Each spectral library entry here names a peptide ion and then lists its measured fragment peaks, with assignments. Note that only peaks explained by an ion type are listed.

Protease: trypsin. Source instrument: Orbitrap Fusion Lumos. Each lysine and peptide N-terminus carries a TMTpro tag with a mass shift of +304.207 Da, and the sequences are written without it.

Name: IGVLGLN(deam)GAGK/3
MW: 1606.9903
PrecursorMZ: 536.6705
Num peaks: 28
143.12 6 int. LG-CO
171.11 6 int. LG
173.06 10 int. N(deam)G
244.09 5 int. N(deam)GA
254.67 2 y2++
286.14 4 int. GLN(deam)
290.19 2 y3++
305.21 6 cleaved tag
376.22 3 y5++
390.30 6 a1
399.22 2 int. LGLN(deam)
418.30 16 b1
432.76 2 y6++
451.32 19 y1
475.32 34 b2
508.34 91 y2
546.39 19 a3
574.39 91 b3
579.38 24 y3
636.40 17 y4
659.48 3 a4
687.47 33 b4
734.40 4 y5-NH3
744.49 100 b5
751.43 37 y5
829.58 5 a6
857.58 9 b6
921.53 1 y7
ID confidence: 99%

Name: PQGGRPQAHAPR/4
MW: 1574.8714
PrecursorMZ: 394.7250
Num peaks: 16
110.07 27 imm H
175.12 12 y1
240.64 13 y4++
255.15 13 y2-NH3
272.17 22 y2
305.21 100 cleaved tag
343.21 37 y3
388.71 26 y7++
480.27 11 y4
495.27 9 y9++
513.29 14 b7++
523.78 62 y10++
579.30 74 y11-NH3++
587.81 32 y11++
588.31 37 y11++ isotope
776.42 13 y7
ID confidence: 99%

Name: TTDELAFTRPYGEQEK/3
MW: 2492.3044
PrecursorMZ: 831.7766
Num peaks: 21
305.21 37 cleaved tag
406.26 40 b1
451.32 56 y1
577.80 23 y7++
580.36 27 y2
622.34 74 b3
670.36 40 b9++
706.37 11 y9++
708.42 24 y3
751.38 51 b4
825.77 61 p-H2O+++
864.47 41 b5
893.45 25 b13++
935.50 61 b6
936.49 81 y13++
957.48 23 b14++
1022.00 63 b15++
1044.53 35 y15++
1082.57 18 b7
1154.60 100 y7
1785.90 11 b13
ID confidence: 99%

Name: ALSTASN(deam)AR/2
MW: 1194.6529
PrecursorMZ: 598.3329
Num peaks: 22
175.12 10 y1
229.13 4 y2-NH3
246.16 100 y2
305.22 4 cleaved tag
343.17 4 y3-H2O
344.15 2 y3-NH3
348.26 3 a1
361.18 6 y3
376.25 12 b1
431.19 2 y4-NH3
489.33 7 b2
576.37 5 b3
589.33 4 p-H2O++
659.40 3 b4-H2O
677.42 6 b4
707.33 3 y7
730.44 2 b5-H2O
748.45 6 b5
820.42 3 y8
835.48 3 b6
932.50 2 b7-H2O
950.51 27 b7
ID confidence: 99%